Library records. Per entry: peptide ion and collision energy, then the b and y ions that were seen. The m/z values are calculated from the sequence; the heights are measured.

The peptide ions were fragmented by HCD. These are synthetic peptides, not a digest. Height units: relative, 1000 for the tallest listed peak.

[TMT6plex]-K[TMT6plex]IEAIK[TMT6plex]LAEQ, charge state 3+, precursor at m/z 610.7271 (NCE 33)
#1 147.076 457 "y1"
#2 276.119 114 "y2"
#3 294.218 314 "b1^2"
#4 347.156 57 "y3"
#5 350.760 286 "b2^2"
#6 415.281 1000 "b3^2"
#7 450.800 486 "b4^2"
#8 460.240 86 "y4"
#9 507.342 457 "b5^2"
#10 587.428 86 "b1"
#11 685.971 514 "b6^2"
#12 742.513 314 "b7^2"
#13 778.031 400 "b8^2"
#14 817.498 286 "y5"
#15 842.552 457 "b9^2"
#16 900.592 86 "b4"
#17 930.582 114 "y6"
#18 1001.619 229 "y7"
#19 1013.676 57 "b5"
#20 1130.662 171 "y8"
#21 1243.746 57 "y9"

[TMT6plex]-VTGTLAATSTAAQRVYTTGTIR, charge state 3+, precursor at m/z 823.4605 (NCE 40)
#1 175.119 1000 "y1"
#2 288.203 80 "y2"
#3 329.239 550 "b1"
#4 430.286 150 "b2"
#5 446.272 140 "y4"
#6 487.308 150 "b3"
#7 547.320 90 "y5"
#8 588.355 540 "b4"
#9 633.352 40 "y11^2"
#10 648.367 150 "y6"
#11 668.870 50 "y12^2"
#12 701.440 580 "b5"
#13 719.394 70 "y13^2"
#14 762.910 50 "y14^2"
#15 772.477 580 "b6"
#16 779.941 90 "b14^2"
#17 811.431 320 "y7"
#18 813.434 100 "y15^2"
#19 829.475 70 "b15^2"
#20 843.514 380 "b7"
#21 848.952 130 "y16^2"
#22 884.471 130 "y17^2"
#23 910.499 340 "y8"
#24 911.007 50 "b16^2"
#25 941.013 120 "y18^2"
#26 944.561 110 "b8"
#27 961.531 60 "b17^2"
#28 991.537 60 "y19^2"
#29 1012.055 60 "b18^2"
#30 1020.048 230 "y20^2"
#31 1040.565 80 "b19^2"
#32 1070.572 490 "y21^2"
#33 1091.089 110 "b20^2"
#34 1147.631 180 "b21^2"
#35 1203.678 50 "b11"
#36 1274.715 60 "b12"

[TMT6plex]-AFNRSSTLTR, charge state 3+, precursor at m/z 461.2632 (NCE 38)
#1 175.119 1000 "y1"
#2 276.167 170 "y2"
#3 301.207 350 "b1"
#4 359.714 230 "b4^2"
#5 389.251 230 "y3"
#6 403.230 40 "b5^2"
#7 446.746 90 "b6^2"
#8 448.276 360 "b2"
#9 467.757 70 "y8^2"
#10 490.298 260 "y4"
#11 497.269 300 "b7^2"
#12 541.291 200 "y9^2"
#13 553.811 260 "b8^2"
#14 562.319 230 "b3"
#15 577.330 410 "y5"
#16 604.335 220 "b9^2"
#17 664.362 400 "y6"

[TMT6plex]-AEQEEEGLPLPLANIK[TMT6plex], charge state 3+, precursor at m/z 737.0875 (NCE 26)
#1 376.276 270 "y1"
#2 430.250 10 "b2"
#3 442.792 1000 "y6^2"
#4 489.360 90 "y2"
#5 499.334 20 "y7^2"
#6 547.860 450 "y8^2"
#7 603.403 250 "y3"
#8 604.402 60 "y9^2"
#9 674.440 230 "y4"
#10 687.351 80 "b4"
#11 787.524 50 "y5"
#12 816.394 70 "b5"
#13 884.577 760 "y6"
#14 945.436 70 "b6"
#15 997.661 40 "y7"
#16 1002.458 560 "b7"
#17 1094.714 390 "y8"
#18 1115.542 860 "b8"
#19 1212.595 10 "b9"
#20 1325.679 320 "b10"

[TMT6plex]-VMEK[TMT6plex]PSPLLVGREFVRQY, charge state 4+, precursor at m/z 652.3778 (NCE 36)
#1 104.051 10 "imm M"
#2 182.081 170 "y1"
#3 310.140 40 "y2"
#4 329.239 280 "b1"
#5 460.279 130 "b2"
#6 466.241 80 "y3"
#7 473.793 780 "b4^2"
#8 499.264 60 "y7^2"
#9 522.320 30 "b5^2"
#10 527.775 30 "y8^2"
#11 565.836 620 "b6^2"
#12 577.309 50 "y9^2"
#13 614.362 40 "b7^2"
#14 632.378 100 "b13^3"
#15 633.851 40 "y10^2"
#16 670.904 1000 "b8^2"
#17 673.396 190 "y15^3"
#18 681.401 150 "b14^3"
#19 690.393 20 "y11^2"
#20 712.378 150 "y5"
#21 714.423 210 "b15^3"
#22 716.411 50 "y16^3"
#23 727.446 410 "b9^2"
#24 738.920 110 "y12^2"
#25 760.091 260 "y17^3"
#26 766.457 60 "b16^3"
#27 776.980 60 "b10^2"
#28 782.436 30 "y13^2"
#29 805.491 30 "b11^2"
#30 830.962 230 "y14^2"
#31 841.420 130 "y6"
#32 1139.633 30 "y17^2"

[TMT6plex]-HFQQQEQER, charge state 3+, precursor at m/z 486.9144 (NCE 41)
#1 175.119 310 "y1"
#2 184.118 110 "b1^2"
#3 304.162 80 "y2"
#4 321.682 130 "b3^2"
#5 367.229 1000 "b1"
#6 385.711 60 "b4^2"
#7 432.220 140 "y3"
#8 514.298 260 "b2"
#9 561.263 190 "y4"
#10 642.356 140 "b3"
#11 689.321 130 "y5"
#12 817.380 110 "y6"

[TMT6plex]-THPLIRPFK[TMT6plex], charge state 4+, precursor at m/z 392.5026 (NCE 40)
#1 234.642 50 "b2^2"
#2 283.168 30 "b3^2"
#3 310.702 130 "y3^2"
#4 331.218 1000 "b1"
#5 339.710 40 "b4^2"
#6 376.276 490 "y1"
#7 388.753 70 "y4^2"
#8 396.252 110 "b5^2"
#9 445.295 340 "y5^2"
#10 468.277 500 "b2"
#11 501.837 790 "y6^2"
#12 523.344 270 "y2"
#13 550.363 290 "y7^2"
#14 620.397 840 "y3"
#15 678.414 20 "b4"

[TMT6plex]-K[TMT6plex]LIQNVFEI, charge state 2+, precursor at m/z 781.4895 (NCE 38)
#1 471.331 290 "b4^2"
#2 528.352 1000 "b5^2"
#3 577.887 460 "b6^2"
#4 587.428 70 "b1"
#5 651.421 160 "b7^2"
#6 700.512 60 "b2"
#7 715.942 110 "b8^2"
#8 813.596 50 "b3"
#9 941.655 40 "b4"
#10 1055.698 90 "b5"
#11 1154.766 30 "b6"

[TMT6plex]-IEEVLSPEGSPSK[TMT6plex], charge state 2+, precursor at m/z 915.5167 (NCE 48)
#1 343.254 390 "b1"
#2 376.276 210 "y1"
#3 463.308 80 "y2"
#4 472.297 630 "b2"
#5 560.361 330 "y3"
#6 601.339 1000 "b3"
#7 647.393 60 "y4"
#8 700.408 310 "b4"
#9 704.414 90 "y5"
#10 813.492 100 "b5"
#11 833.457 20 "y6"
#12 900.524 50 "b6"
#13 930.509 60 "y7"
#14 1017.541 20 "y8"

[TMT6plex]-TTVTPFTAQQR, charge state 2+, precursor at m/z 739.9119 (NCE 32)
#1 175.119 300 "y1"
#2 303.178 30 "y2"
#3 331.218 350 "b1"
#4 424.225 30 "y7^2"
#5 431.236 40 "y3"
#6 432.266 350 "b2"
#7 502.273 60 "y4"
#8 531.334 520 "b3"
#9 603.321 60 "y5"
#10 632.382 1000 "b4"
#11 750.389 50 "y6"
#12 847.442 910 "y7"
#13 876.503 230 "b6"
#14 948.490 650 "y8"
#15 977.551 260 "b7"
#16 1047.558 390 "y9"
#17 1048.588 350 "b8"
#18 1148.606 700 "y10"
#19 1176.646 180 "b9"
#20 1304.705 190 "b10"

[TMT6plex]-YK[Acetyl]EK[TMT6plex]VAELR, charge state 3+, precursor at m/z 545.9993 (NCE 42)
#1 175.119 600 "y1"
#2 282.173 10 "b2^2"
#3 288.203 1000 "y2"
#4 346.694 10 "b3^2"
#5 393.234 110 "b1"
#6 417.246 30 "y3"
#7 472.808 60 "y6^2"
#8 488.283 80 "y4"
#9 525.323 370 "b4^2"
#10 537.329 40 "y7^2"
#11 563.339 110 "b2"
#12 574.858 260 "b5^2"
#13 587.351 60 "y5"
#14 610.376 330 "b6^2"
#15 622.382 110 "y8^2"
#16 674.897 440 "b7^2"
#17 692.382 120 "b3"
#18 944.609 10 "y6"
#19 1073.652 20 "y7"

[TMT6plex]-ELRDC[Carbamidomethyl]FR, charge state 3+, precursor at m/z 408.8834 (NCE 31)
#1 175.119 240 "y1"
#2 314.703 120 "b3^2"
#3 322.187 160 "y2"
#4 359.213 600 "b1"
#5 372.216 280 "b4^2"
#6 433.719 1000 "y6^2"
#7 452.231 240 "b5^2"
#8 472.297 160 "b2"
#9 482.218 320 "y3"
#10 525.766 120 "b6^2"
#11 597.245 360 "y4"

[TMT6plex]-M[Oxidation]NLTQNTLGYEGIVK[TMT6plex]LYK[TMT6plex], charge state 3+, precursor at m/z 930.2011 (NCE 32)
#1 376.276 648 "y1"
#2 377.206 162 "b1"
#3 491.249 108 "b2"
#4 505.344 351 "y4^2"
#5 539.339 622 "y2"
#6 554.878 351 "y5^2"
#7 604.333 216 "b3"
#8 611.420 135 "y6^2"
#9 639.931 1000 "y7^2"
#10 652.423 567 "y3"
#11 704.452 243 "y8^2"
#12 705.380 162 "b4"
#13 785.984 189 "y9^2"
#14 814.495 541 "y10^2"
#15 833.439 216 "b5"
#16 871.037 324 "y11^2"
#17 947.482 135 "b6"
#18 978.582 297 "y13^2"
#19 1009.681 514 "y4"
#20 1042.611 324 "y14^2"
#21 1048.529 216 "b7"
#22 1069.090 297 "b15^2"
#23 1093.135 432 "y15^2"
#24 1108.749 514 "y5"
#25 1125.632 243 "b16^2"
#26 1149.677 162 "y16^2"
#27 1161.614 162 "b8"
#28 1206.699 270 "y17^2"
#29 1218.635 189 "b9"
#30 1221.833 81 "y6"
#31 1278.855 324 "y7"
#32 1407.898 189 "y8"
#33 1627.982 270 "y10"
#34 1779.915 81 "b14"

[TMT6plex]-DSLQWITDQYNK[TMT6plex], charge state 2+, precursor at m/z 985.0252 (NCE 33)
#1 345.197 670 "b1"
#2 376.276 540 "y1"
#3 432.229 530 "b2"
#4 490.319 460 "y2"
#5 545.313 570 "b3"
#6 653.382 280 "y3"
#7 673.372 1000 "b4"
#8 781.441 570 "y4"
#9 859.451 480 "b5"
#10 896.468 180 "y5"
#11 972.535 290 "b6"
#12 997.515 440 "y6"
#13 1073.583 70 "b7"
#14 1110.599 220 "y7"
#15 1188.610 220 "b8"
#16 1296.679 150 "y8"
#17 1316.668 40 "b9"
#18 1424.737 40 "y9"
#19 1479.732 20 "b10"
#20 1537.821 20 "y10"
#21 1624.853 10 "y11"